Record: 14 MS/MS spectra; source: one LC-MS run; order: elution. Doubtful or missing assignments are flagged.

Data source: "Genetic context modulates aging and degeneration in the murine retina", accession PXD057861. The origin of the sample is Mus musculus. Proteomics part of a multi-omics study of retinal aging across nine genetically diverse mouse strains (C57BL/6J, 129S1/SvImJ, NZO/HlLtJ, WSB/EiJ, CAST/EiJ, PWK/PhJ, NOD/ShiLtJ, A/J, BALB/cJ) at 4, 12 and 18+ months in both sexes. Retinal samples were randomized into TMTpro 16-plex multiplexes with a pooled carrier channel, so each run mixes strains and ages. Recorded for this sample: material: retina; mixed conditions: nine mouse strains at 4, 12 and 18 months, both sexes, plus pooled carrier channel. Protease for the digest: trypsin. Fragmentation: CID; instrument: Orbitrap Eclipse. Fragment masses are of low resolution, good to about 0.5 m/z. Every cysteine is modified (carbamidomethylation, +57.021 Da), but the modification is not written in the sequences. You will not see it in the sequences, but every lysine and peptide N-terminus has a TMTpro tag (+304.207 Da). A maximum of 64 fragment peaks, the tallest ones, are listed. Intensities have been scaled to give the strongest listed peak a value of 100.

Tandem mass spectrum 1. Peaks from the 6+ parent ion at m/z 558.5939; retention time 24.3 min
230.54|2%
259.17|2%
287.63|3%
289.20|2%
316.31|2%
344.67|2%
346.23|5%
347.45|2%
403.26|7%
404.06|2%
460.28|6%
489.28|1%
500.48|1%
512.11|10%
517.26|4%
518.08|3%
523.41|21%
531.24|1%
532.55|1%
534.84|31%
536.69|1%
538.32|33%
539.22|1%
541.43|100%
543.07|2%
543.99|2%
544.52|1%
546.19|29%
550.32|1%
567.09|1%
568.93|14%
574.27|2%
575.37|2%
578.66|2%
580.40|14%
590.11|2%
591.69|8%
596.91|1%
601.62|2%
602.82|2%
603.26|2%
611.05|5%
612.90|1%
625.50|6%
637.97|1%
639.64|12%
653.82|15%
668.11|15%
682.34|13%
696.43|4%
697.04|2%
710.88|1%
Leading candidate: AHT[Phospho]PTPGIYMGRPTHSGGGGGGGGGGGGGGGGGGGR
Probability correct: 0.30
Close rivals: AHTPT[Phospho]PGIYMGRPTHSGGGGGGGGGGGGGGGGGGGR [0.30]; AHTPTPGIYMGRPTHS[Phospho]GGGGGGGGGGGGGGGGGGGR [0.20]
Assignments, taking the likeliest candidate:
230.54|2% ?
259.17|2% ?
287.63|3% y8++
289.20|2% y3
316.31|2% ?
344.67|2% ?
346.23|5% y4
347.45|2% ?
403.26|7% y5
404.06|2% y5 M+1
460.28|6% y6
489.28|1% ?
500.48|1% ?
512.11|10% ?
517.26|4% y7
518.08|3% ?
523.41|21% ?
531.24|1% ?
532.55|1% ?
534.84|31% ?
536.69|1% ?
538.32|33% ?
539.22|1% ?
541.43|100% ?
543.07|2% ?
543.99|2% ?
544.52|1% ?
546.19|29% ?
550.32|1% ?
567.09|1% ?
568.93|14% ?
574.27|2% y8
575.37|2% ?
578.66|2% ?
580.40|14% b8++
590.11|2% ?
591.69|8% ?
596.91|1% ?
601.62|2% ?
602.82|2% ?
603.26|2% ?
611.05|5% ?
612.90|1% ?
625.50|6% ?
637.97|1% ?
639.64|12% ?
653.82|15% ?
668.11|15% ?
682.34|13% ?
696.43|4% ?
697.04|2% ?
710.88|1% ?

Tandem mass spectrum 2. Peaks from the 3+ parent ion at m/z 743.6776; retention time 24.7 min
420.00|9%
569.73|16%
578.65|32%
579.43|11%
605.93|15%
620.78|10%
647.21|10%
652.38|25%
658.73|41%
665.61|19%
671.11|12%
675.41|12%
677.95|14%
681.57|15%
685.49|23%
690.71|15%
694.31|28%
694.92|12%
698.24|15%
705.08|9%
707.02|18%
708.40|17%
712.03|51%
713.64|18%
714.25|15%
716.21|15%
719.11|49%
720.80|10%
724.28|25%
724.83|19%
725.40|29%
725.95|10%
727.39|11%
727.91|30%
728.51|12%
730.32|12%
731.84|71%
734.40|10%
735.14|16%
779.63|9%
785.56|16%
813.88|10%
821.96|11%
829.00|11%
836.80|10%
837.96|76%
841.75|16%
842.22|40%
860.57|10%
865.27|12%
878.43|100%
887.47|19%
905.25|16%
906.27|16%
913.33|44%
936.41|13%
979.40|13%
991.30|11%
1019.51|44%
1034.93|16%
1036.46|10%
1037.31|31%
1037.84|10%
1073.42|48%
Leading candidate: N[Deamidated]GGGGGGSGLHCAGNGGGGGGGPR
Probability correct: 0.95
Modifications: deamidation on N1; Formula: C80[13C]7H138N32[15N]2O33S; Precursor mass error: +2.1 ppm
Assignments:
420.00|9% ?
569.73|16% ?
578.65|32% b11++
579.43|11% ?
605.93|15% y14++
620.78|10% ?
647.21|10% ?
652.38|25% ?
658.73|41% b12++
665.61|19% ?
671.11|12% y9
675.41|12% ?
677.95|14% ?
681.57|15% ?
685.49|23% ?
690.71|15% y16++
694.31|28% b13++
694.92|12% ?
698.24|15% ?
705.08|9% ?
707.02|18% ?
708.40|17% ?
712.03|51% ?
713.64|18% ?
714.25|15% ?
716.21|15% ?
719.11|49% ?
720.80|10% ?
724.28|25% ?
724.83|19% ?
725.40|29% ?
725.95|10% ?
727.39|11% ?
727.91|30% ?
728.51|12% ?
730.32|12% ?
731.84|71% ?
734.40|10% y17++ or a7
735.14|16% ?
779.63|9% ?
785.56|16% ?
813.88|10% ?
821.96|11% ?
829.00|11% ?
836.80|10% b17++
837.96|76% ?
841.75|16% ?
842.22|40% y11
860.57|10% ?
865.27|12% b18++
878.43|100% ?
887.47|19% ?
905.25|16% y23++
906.27|16% b9
913.33|44% y12
936.41|13% ?
979.40|13% b22++
991.30|11% ?
1019.51|44% b10
1034.93|16% ?
1036.46|10% ?
1037.31|31% ?
1037.84|10% ?
1073.42|48% y13

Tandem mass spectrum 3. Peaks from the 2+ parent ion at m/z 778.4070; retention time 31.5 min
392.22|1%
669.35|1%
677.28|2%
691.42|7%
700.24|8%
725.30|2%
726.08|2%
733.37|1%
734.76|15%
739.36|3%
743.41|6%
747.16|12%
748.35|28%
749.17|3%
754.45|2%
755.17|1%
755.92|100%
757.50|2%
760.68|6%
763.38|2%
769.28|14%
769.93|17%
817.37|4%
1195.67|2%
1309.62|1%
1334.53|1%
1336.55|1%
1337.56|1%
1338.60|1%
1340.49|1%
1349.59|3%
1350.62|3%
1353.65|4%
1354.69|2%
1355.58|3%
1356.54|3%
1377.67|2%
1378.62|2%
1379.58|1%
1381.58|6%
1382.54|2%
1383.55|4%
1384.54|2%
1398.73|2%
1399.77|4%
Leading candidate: SYR[Dimethyl]GGGGGGGGWR
Probability correct: 0.40
Assignments:
392.22|1% ?
669.35|1% ?
677.28|2% ?
691.42|7% b12++
700.24|8% ?
725.30|2% ?
726.08|2% ?
733.37|1% ?
734.76|15% ?
739.36|3% b3
743.41|6% y9-NH3
747.16|12% ?
748.35|28% ?
749.17|3% ?
754.45|2% ?
755.17|1% ?
755.92|100% ?
757.50|2% ?
760.68|6% ?
763.38|2% ?
769.28|14% precursor-H2O++
769.93|17% ?
817.37|4% y10
1195.67|2% ?
1309.62|1% ?
1334.53|1% ?
1336.55|1% ?
1337.56|1% ?
1338.60|1% ?
1340.49|1% ?
1349.59|3% ?
1350.62|3% ?
1353.65|4% a12
1354.69|2% ?
1355.58|3% ?
1356.54|3% ?
1377.67|2% ?
1378.62|2% ?
1379.58|1% ?
1381.58|6% b12
1382.54|2% b12 M+1
1383.55|4% ?
1384.54|2% ?
1398.73|2% ?
1399.77|4% ?

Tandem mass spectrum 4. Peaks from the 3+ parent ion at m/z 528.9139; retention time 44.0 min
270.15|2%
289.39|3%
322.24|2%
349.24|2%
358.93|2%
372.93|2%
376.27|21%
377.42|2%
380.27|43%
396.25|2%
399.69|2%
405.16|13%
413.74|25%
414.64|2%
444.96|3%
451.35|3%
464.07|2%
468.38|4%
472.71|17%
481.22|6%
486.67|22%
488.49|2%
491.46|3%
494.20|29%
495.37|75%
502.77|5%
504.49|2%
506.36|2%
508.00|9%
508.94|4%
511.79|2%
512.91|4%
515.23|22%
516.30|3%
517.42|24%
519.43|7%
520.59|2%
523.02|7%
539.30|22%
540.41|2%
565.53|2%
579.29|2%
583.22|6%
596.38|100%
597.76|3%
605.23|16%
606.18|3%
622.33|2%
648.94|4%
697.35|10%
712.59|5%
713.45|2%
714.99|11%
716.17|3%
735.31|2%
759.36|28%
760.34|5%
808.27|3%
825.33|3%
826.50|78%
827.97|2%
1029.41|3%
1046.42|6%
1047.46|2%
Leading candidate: YDNEYGYSNR
Probability correct: 0.99
Modifications: only the fixed ones; Formula: C63[13C]7H98N16[15N]2O24; Precursor mass error: +1.4 ppm
Assignments:
270.15|2% ?
289.39|3% ?
322.24|2% ?
349.24|2% ?
358.93|2% ?
372.93|2% ?
376.27|21% y3
377.42|2% y3 M+1
380.27|43% y6++
396.25|2% ?
399.69|2% ?
405.16|13% ?
413.74|25% b4++
414.64|2% ?
444.96|3% y7++
451.35|3% ?
464.07|2% ?
468.38|4% b1
472.71|17% ?
481.22|6% ?
486.67|22% b5-H2O++ or b5-NH3++
488.49|2% ?
491.46|3% ?
494.20|29% ?
495.37|75% b5++
502.77|5% ?
504.49|2% ?
506.36|2% ?
508.00|9% ?
508.94|4% ?
511.79|2% ?
512.91|4% ?
515.23|22% b6-H2O++ or b6-NH3++
516.30|3% ?
517.42|24% ?
519.43|7% ?
520.59|2% ?
523.02|7% ?
539.30|22% y4
540.41|2% y4 M+1
565.53|2% ?
579.29|2% ?
583.22|6% b2
596.38|100% y5
597.76|3% ?
605.23|16% b7++
606.18|3% ?
622.33|2% ?
648.94|4% b8++
697.35|10% b3
712.59|5% ?
713.45|2% ?
714.99|11% ?
716.17|3% ?
735.31|2% ?
759.36|28% y6
760.34|5% y6 M+1
808.27|3% ?
825.33|3% ?
826.50|78% b4
827.97|2% ?
1029.41|3% ?
1046.42|6% b6
1047.46|2% b6 M+1

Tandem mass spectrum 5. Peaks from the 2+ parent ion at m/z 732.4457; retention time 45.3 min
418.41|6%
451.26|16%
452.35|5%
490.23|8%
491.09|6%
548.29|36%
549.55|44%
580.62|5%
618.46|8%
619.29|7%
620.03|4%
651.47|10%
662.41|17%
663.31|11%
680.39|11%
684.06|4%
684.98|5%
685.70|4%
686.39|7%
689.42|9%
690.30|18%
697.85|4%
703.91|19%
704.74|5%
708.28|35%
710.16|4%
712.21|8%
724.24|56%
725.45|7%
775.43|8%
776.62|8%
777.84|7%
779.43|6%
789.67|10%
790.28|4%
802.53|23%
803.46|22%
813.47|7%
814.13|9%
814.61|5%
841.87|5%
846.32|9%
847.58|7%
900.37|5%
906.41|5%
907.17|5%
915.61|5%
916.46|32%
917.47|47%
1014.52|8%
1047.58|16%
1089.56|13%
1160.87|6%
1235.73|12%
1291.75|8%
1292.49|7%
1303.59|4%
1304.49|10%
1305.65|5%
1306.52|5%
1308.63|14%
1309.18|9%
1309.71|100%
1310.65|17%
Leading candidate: ANQAINPK
Probability correct: 0.99
Modifications: only the fixed ones; Formula: C52[13C]14H112N14[15N]4O18; Precursor mass error: +1.1 ppm
Assignments:
418.41|6% ?
451.26|16% y1
452.35|5% y1 M+1
490.23|8% b2
491.09|6% ?
548.29|36% y2
549.55|44% ?
580.62|5% ?
618.46|8% b3
619.29|7% ?
620.03|4% ?
651.47|10% ?
662.41|17% y3
663.31|11% ?
680.39|11% ?
684.06|4% ?
684.98|5% ?
685.70|4% ?
686.39|7% ?
689.42|9% b4
690.30|18% ?
697.85|4% ?
703.91|19% ?
704.74|5% ?
708.28|35% ?
710.16|4% ?
712.21|8% ?
724.24|56% precursor-NH3++
725.45|7% ?
775.43|8% y4
776.62|8% ?
777.84|7% ?
779.43|6% ?
789.67|10% ?
790.28|4% ?
802.53|23% b5
803.46|22% ?
813.47|7% ?
814.13|9% ?
814.61|5% ?
841.87|5% ?
846.32|9% ?
847.58|7% ?
900.37|5% ?
906.41|5% ?
907.17|5% ?
915.61|5% ?
916.46|32% b6
917.47|47% ?
1014.52|8% ?
1047.58|16% ?
1089.56|13% ?
1160.87|6% ?
1235.73|12% ?
1291.75|8% ?
1292.49|7% ?
1303.59|4% ?
1304.49|10% ?
1305.65|5% ?
1306.52|5% ?
1308.63|14% ?
1309.18|9% ?
1309.71|100% ?
1310.65|17% ?

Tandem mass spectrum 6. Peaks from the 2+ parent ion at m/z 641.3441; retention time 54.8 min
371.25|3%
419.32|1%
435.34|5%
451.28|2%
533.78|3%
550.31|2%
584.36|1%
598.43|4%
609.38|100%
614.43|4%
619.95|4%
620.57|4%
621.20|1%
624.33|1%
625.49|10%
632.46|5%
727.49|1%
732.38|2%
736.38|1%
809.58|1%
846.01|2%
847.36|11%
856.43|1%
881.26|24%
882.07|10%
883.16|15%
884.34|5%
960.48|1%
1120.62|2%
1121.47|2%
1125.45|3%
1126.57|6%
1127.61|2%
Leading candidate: NLAEDIM[Oxidation]R
Probability correct: 0.70
Assignments:
371.25|3% ?
419.32|1% ?
435.34|5% y3
451.28|2% ?
533.78|3% ?
550.31|2% ?
584.36|1% ?
598.43|4% ?
609.38|100% ?
614.43|4% ?
619.95|4% ?
620.57|4% ?
621.20|1% ?
624.33|1% ?
625.49|10% ?
632.46|5% precursor-H2O++
727.49|1% ?
732.38|2% ?
736.38|1% ?
809.58|1% ?
846.01|2% ?
847.36|11% b5
856.43|1% ?
881.26|24% ?
882.07|10% ?
883.16|15% ?
884.34|5% ?
960.48|1% ?
1120.62|2% ?
1121.47|2% ?
1125.45|3% ?
1126.57|6% ?
1127.61|2% ?

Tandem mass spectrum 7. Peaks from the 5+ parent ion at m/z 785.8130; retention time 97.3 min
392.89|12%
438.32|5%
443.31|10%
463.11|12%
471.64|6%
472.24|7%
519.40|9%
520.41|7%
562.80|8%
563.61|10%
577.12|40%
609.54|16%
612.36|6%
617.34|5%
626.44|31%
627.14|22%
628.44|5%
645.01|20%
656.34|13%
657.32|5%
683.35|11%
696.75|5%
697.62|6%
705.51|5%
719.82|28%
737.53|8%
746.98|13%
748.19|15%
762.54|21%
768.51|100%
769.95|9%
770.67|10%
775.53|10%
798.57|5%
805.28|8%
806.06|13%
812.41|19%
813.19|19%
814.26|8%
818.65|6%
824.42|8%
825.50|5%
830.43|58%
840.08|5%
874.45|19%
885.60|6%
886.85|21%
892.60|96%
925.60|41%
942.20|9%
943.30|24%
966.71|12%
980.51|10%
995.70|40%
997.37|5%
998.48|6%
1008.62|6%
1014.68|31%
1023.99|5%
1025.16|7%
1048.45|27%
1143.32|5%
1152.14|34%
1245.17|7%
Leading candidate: VDHQTGPIVWGEPGTN[Deamidated]GQHAFYQLIHQGTK
Probability correct: 0.95
Modifications: deamidation on N16; Formula: C165[13C]14H268N44[15N]4O51; Precursor mass error: +2.1 ppm
Assignments:
392.89|12% b4++
438.32|5% ?
443.31|10% b5++
463.11|12% ?
471.64|6% ?
472.24|7% ?
519.40|9% b2
520.41|7% ?
562.80|8% ?
563.61|10% ?
577.12|40% b8++
609.54|16% y3
612.36|6% ?
617.34|5% ?
626.44|31% b9++
627.14|22% ?
628.44|5% a3
645.01|20% ?
656.34|13% b3
657.32|5% b3 M+1
683.35|11% y15+++
696.75|5% ?
697.62|6% ?
705.51|5% ?
719.82|28% ?
737.53|8% y4
746.98|13% ?
748.19|15% b11++
762.54|21% ?
768.51|100% y18+++
769.95|9% y10++
770.67|10% ?
775.53|10% ?
798.57|5% ?
805.28|8% ?
806.06|13% ?
812.41|19% b12++
813.19|19% ?
814.26|8% ?
818.65|6% ?
824.42|8% ?
825.50|5% ?
830.43|58% y20+++
840.08|5% ?
874.45|19% y5
885.60|6% b5
886.85|21% ?
892.60|96% ?
925.60|41% y22+++ or b6-NH3
942.20|9% ?
943.30|24% ?
966.71|12% y14++
980.51|10% b24+++
995.70|40% ?
997.37|5% b16++
998.48|6% ?
1008.62|6% ?
1014.68|31% ?
1023.99|5% y15++
1025.16|7% ?
1048.45|27% ?
1143.32|5% ?
1152.14|34% ?
1245.17|7% ?

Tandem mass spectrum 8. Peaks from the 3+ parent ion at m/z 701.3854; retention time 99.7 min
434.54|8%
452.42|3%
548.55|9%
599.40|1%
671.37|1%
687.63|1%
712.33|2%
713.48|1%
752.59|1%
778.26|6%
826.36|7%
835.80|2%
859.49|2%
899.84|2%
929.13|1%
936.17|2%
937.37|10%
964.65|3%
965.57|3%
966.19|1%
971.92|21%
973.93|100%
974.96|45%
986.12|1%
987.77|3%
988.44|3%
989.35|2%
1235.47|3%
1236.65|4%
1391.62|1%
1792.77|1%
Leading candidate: FFLFCSEYRPK
Probability correct: 0.90
Modifications: only the fixed ones; Formula: C88[13C]14H150N18[15N]4O23S; Precursor mass error: +1.3 ppm
Assignments:
434.54|8% ?
452.42|3% b1
548.55|9% y2
599.40|1% b2
671.37|1% ?
687.63|1% ?
712.33|2% b3
713.48|1% b3 M+1
752.59|1% ?
778.26|6% b9++
826.36|7% ?
835.80|2% ?
859.49|2% b4
899.84|2% ?
929.13|1% ?
936.17|2% ?
937.37|10% ?
964.65|3% ?
965.57|3% ?
966.19|1% ?
971.92|21% ?
973.93|100% ?
974.96|45% ?
986.12|1% ?
987.77|3% ?
988.44|3% ?
989.35|2% ?
1235.47|3% b7
1236.65|4% ?
1391.62|1% ?
1792.77|1% ?

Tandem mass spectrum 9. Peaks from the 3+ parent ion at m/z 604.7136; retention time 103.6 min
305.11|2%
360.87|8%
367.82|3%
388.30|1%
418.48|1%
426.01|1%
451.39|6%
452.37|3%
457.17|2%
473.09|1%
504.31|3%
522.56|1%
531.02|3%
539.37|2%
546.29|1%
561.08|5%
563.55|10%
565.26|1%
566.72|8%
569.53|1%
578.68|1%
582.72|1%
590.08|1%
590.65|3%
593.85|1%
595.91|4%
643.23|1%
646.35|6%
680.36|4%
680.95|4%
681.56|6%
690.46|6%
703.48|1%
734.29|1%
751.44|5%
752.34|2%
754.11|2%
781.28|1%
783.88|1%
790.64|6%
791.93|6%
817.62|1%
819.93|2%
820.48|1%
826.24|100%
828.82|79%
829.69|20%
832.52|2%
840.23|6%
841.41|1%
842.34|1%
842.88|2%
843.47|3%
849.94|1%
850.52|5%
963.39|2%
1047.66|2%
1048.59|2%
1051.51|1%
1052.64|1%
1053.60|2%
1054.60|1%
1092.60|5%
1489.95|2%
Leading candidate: FVEAVLELRK
Probability correct: 0.90
Modifications: only the fixed ones; Formula: C72[13C]14H144N16[15N]4O21; Precursor mass error: +1.3 ppm
Assignments:
305.11|2% ?
360.87|8% y3++
367.82|3% ?
388.30|1% ?
418.48|1% ?
426.01|1% ?
451.39|6% y1
452.37|3% ?
457.17|2% ?
473.09|1% ?
504.31|3% ?
522.56|1% ?
531.02|3% ?
539.37|2% ?
546.29|1% ?
561.08|5% ?
563.55|10% ?
565.26|1% ?
566.72|8% ?
569.53|1% ?
578.68|1% ?
582.72|1% ?
590.08|1% ?
590.65|3% ?
593.85|1% ?
595.91|4% ?
643.23|1% ?
646.35|6% ?
680.36|4% b3
680.95|4% y9++
681.56|6% ?
690.46|6% ?
703.48|1% ?
734.29|1% ?
751.44|5% b4
752.34|2% b4 M+1
754.11|2% ?
781.28|1% ?
783.88|1% ?
790.64|6% ?
791.93|6% ?
817.62|1% ?
819.93|2% ?
820.48|1% ?
826.24|100% ?
828.82|79% ?
829.69|20% ?
832.52|2% ?
840.23|6% ?
841.41|1% ?
842.34|1% ?
842.88|2% ?
843.47|3% ?
849.94|1% ?
850.52|5% b5
963.39|2% ?
1047.66|2% ?
1048.59|2% ?
1051.51|1% ?
1052.64|1% ?
1053.60|2% ?
1054.60|1% ?
1092.60|5% b7
1489.95|2% ?

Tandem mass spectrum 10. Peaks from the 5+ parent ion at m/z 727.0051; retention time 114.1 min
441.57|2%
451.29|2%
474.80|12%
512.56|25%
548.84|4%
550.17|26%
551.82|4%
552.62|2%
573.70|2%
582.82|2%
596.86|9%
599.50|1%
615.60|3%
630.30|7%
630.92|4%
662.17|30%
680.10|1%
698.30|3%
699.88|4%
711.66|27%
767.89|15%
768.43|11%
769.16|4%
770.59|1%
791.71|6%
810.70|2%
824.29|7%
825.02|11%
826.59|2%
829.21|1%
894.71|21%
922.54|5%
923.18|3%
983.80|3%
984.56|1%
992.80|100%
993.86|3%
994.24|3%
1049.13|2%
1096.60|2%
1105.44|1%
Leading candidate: HIADLAGNPEVILPVPAFNVIN[Deamidated]GGSHAGNK
Probability correct: 0.65
Close rivals: HIADLAGNPEVILPVPAFNVINGGSHAGN[Deamidated]K [0.20]
Assignments, taking the likeliest candidate:
441.57|2% ?
451.29|2% ?
474.80|12% ?
512.56|25% ?
548.84|4% b8++
550.17|26% ?
551.82|4% ?
552.62|2% ?
573.70|2% y9++
582.82|2% ?
596.86|9% y15+++
599.50|1% ?
615.60|3% ?
630.30|7% y10++
630.92|4% ?
662.17|30% b10++ or y17+++
680.10|1% ?
698.30|3% ?
699.88|4% y18+++
711.66|27% b11++
767.89|15% b12++
768.43|11% ?
769.16|4% ?
770.59|1% ?
791.71|6% ?
810.70|2% ?
824.29|7% ?
825.02|11% ?
826.59|2% ?
829.21|1% ?
894.71|21% y15++
922.54|5% b15++
923.18|3% ?
983.80|3% ?
984.56|1% ?
992.80|100% y17++
993.86|3% ?
994.24|3% ?
1049.13|2% ?
1096.60|2% ?
1105.44|1% ?

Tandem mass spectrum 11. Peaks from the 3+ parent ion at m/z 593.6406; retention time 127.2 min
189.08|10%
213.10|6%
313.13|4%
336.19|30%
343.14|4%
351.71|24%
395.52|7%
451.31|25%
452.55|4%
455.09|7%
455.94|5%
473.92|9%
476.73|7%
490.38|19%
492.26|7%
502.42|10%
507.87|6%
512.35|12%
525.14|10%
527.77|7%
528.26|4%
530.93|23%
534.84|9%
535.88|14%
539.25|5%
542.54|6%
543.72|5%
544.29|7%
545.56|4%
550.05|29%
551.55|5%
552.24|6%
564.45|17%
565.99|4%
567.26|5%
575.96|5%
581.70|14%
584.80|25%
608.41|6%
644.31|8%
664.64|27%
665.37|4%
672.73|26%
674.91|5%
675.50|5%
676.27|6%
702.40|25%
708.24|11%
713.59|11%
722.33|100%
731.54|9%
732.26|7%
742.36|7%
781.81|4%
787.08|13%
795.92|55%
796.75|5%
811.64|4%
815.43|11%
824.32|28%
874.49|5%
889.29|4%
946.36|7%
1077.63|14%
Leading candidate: ANPDPNTCLGVFGL
Probability correct: 0.90
Modifications: only the fixed ones; Formula: C72[13C]7H124N18[15N]2O24S; Precursor mass error: +0.3 ppm
Assignments:
189.08|10% y2
213.10|6% ?
313.13|4% ?
336.19|30% y3
343.14|4% ?
351.71|24% b4++
395.52|7% ?
451.31|25% ?
452.55|4% ?
455.09|7% ?
455.94|5% ?
473.92|9% ?
476.73|7% ?
490.38|19% b2
492.26|7% y5
502.42|10% ?
507.87|6% b7++
512.35|12% ?
525.14|10% ?
527.77|7% ?
528.26|4% ?
530.93|23% ?
534.84|9% ?
535.88|14% ?
539.25|5% ?
542.54|6% ?
543.72|5% ?
544.29|7% ?
545.56|4% ?
550.05|29% ?
551.55|5% ?
552.24|6% ?
564.45|17% ?
565.99|4% ?
567.26|5% ?
575.96|5% ?
581.70|14% ?
584.80|25% ?
608.41|6% ?
644.31|8% b9++
664.64|27% ?
665.37|4% ?
672.73|26% b10++
674.91|5% ?
675.50|5% ?
676.27|6% ?
702.40|25% b4
708.24|11% ?
713.59|11% b11-H2O++
722.33|100% b11++
731.54|9% ?
732.26|7% ?
742.36|7% ?
781.81|4% ?
787.08|13% b12-H2O++
795.92|55% b12++
796.75|5% ?
811.64|4% ?
815.43|11% b13-H2O++
824.32|28% b13++
874.49|5% ?
889.29|4% ?
946.36|7% ?
1077.63|14% y10

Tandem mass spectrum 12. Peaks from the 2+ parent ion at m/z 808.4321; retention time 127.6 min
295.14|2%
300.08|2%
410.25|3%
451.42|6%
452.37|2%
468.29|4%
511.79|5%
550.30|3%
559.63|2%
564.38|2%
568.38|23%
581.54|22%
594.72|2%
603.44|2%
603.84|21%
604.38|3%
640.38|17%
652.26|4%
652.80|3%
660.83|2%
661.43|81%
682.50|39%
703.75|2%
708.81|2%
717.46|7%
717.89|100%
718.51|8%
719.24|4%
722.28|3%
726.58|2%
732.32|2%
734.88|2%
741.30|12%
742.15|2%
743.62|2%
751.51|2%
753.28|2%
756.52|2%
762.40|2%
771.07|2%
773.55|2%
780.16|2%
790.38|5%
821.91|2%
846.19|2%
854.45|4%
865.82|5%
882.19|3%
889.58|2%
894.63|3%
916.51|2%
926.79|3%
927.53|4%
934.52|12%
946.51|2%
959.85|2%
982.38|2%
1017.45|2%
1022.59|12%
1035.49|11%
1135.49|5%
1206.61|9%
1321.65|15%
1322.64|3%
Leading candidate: YITPDQLADLY
Probability correct: 0.99
Modifications: only the fixed ones; Formula: C69[13C]7H115N13[15N]2O23; Precursor mass error: +1.9 ppm
Assignments:
295.14|2% y2
300.08|2% ?
410.25|3% y3
451.42|6% ?
452.37|2% ?
468.29|4% b1
511.79|5% ?
550.30|3% ?
559.63|2% ?
564.38|2% ?
568.38|23% ?
581.54|22% b2
594.72|2% ?
603.44|2% ?
603.84|21% ?
604.38|3% ?
640.38|17% ?
652.26|4% ?
652.80|3% ?
660.83|2% ?
661.43|81% ?
682.50|39% b3
703.75|2% ?
708.81|2% ?
717.46|7% ?
717.89|100% ?
718.51|8% ?
719.24|4% ?
722.28|3% y6
726.58|2% ?
732.32|2% ?
734.88|2% ?
741.30|12% ?
742.15|2% ?
743.62|2% ?
751.51|2% a4
753.28|2% ?
756.52|2% ?
762.40|2% ?
771.07|2% ?
773.55|2% ?
780.16|2% ?
790.38|5% ?
821.91|2% ?
846.19|2% ?
854.45|4% ?
865.82|5% ?
882.19|3% ?
889.58|2% ?
894.63|3% b5
916.51|2% y8-H2O
926.79|3% ?
927.53|4% ?
934.52|12% y8
946.51|2% ?
959.85|2% ?
982.38|2% ?
1017.45|2% ?
1022.59|12% b6
1035.49|11% y9
1135.49|5% b7
1206.61|9% b8
1321.65|15% b9
1322.64|3% b9 M+1

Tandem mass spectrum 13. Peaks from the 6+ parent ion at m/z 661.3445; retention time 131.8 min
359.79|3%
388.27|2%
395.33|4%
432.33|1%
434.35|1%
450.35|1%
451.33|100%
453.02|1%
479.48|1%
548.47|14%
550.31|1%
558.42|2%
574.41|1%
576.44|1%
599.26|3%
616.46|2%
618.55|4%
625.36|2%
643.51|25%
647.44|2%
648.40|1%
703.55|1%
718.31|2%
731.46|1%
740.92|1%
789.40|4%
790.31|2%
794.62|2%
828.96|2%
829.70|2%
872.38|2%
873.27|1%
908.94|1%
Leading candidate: AEAAAAPAPAAGPGQMSFTFASPTQVFFDSANVK
Probability correct: 0.90
Modifications: only the fixed ones; Formula: C167[13C]14H274N40[15N]4O53S; Precursor mass error: +1.6 ppm
Assignments:
359.79|3% ?
388.27|2% ?
395.33|4% b6++
432.33|1% ?
434.35|1% ?
450.35|1% ?
451.33|100% y1
453.02|1% ?
479.48|1% ?
548.47|14% a3
550.31|1% ?
558.42|2% b3-H2O
574.41|1% ?
576.44|1% ?
599.26|3% ?
616.46|2% ?
618.55|4% ?
625.36|2% ?
643.51|25% ?
647.44|2% ?
648.40|1% ?
703.55|1% ?
718.31|2% ?
731.46|1% ?
740.92|1% ?
789.40|4% b6
790.31|2% b6 M+1
794.62|2% ?
828.96|2% ?
829.70|2% ?
872.38|2% ?
873.27|1% ?
908.94|1% ?

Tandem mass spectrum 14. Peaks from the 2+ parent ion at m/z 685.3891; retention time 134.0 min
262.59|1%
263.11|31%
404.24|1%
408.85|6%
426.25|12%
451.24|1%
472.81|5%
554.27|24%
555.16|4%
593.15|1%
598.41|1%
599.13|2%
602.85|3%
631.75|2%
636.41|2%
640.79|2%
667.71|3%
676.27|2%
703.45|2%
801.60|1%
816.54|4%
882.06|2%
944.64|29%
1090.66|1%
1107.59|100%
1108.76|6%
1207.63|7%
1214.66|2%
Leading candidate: VLEGLQYPF
Probability correct: 0.99
Modifications: only the fixed ones; Formula: C60[13C]7H101N11[15N]2O17; Precursor mass error: +1.6 ppm
Assignments:
262.59|1% ?
263.11|31% y2
404.24|1% ?
408.85|6% ?
426.25|12% y3
451.24|1% ?
472.81|5% ?
554.27|24% y4
555.16|4% y4 M+1
593.15|1% ?
598.41|1% ?
599.13|2% ?
602.85|3% ?
631.75|2% ?
636.41|2% ?
640.79|2% ?
667.71|3% ?
676.27|2% precursor-H2O++
703.45|2% b4
801.60|1% ?
816.54|4% b5
882.06|2% ?
944.64|29% b6
1090.66|1% b7-NH3
1107.59|100% b7
1108.76|6% b7 M+1
1207.63|7% ?
1214.66|2% ?